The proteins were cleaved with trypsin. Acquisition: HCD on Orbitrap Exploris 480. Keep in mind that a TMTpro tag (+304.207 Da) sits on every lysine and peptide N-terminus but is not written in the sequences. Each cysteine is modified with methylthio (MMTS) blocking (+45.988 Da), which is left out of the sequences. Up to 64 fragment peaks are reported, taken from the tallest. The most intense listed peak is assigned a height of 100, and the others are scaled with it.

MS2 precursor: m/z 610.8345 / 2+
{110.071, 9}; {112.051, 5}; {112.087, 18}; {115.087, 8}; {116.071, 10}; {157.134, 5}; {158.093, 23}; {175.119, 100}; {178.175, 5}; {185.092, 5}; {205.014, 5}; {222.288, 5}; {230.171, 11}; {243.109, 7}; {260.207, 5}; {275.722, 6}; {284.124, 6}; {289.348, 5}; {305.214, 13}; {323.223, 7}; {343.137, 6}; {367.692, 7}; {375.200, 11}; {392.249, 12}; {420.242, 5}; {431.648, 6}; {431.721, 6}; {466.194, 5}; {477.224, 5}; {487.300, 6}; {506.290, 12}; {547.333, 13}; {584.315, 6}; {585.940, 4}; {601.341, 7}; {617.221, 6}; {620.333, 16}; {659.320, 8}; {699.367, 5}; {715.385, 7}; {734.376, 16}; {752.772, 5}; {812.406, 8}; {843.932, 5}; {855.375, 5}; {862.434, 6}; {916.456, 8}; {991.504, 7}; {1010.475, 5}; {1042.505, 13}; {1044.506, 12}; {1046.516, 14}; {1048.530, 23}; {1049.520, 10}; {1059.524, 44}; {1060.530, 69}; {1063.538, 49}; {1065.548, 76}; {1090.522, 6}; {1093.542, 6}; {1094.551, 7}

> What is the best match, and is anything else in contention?
SNNNQALR (confidence 99%)

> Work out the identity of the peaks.
- R-17 immonium, 112.09
- y1-17, 158.09
- y1, 175.12
- intact tag, 305.21
- NNN internal, 343.14
- b1, 392.25
- y4, 487.30
- b2, 506.29
- y5-17, 584.32
- y5, 601.34
- b3, 620.33
- y6, 715.39
- b4, 734.38
- y7-17, 812.41
- b5, 862.43

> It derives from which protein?
Ras GTPase-activating protein-binding protein 1 (G3BP1, Q13283), residues 99 to 106.